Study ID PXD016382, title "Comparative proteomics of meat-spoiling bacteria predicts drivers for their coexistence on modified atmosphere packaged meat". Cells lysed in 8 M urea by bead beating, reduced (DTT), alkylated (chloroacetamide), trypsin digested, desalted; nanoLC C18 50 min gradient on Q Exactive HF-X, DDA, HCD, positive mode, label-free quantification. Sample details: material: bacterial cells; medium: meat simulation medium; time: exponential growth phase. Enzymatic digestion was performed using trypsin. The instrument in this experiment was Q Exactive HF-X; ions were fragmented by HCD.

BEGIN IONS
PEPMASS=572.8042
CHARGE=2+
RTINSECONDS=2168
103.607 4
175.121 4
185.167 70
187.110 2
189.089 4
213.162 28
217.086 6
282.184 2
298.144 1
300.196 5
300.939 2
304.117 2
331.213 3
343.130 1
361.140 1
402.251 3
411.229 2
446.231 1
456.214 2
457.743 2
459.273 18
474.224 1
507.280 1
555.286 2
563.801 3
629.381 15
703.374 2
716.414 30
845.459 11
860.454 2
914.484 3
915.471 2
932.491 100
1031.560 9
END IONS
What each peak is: 703.374 y6; 563.801 precursor-H2O++
Rank 1: QAEIDELQAK
Est. probability: 0.60
Precursor neutral mass: 1143.594 Da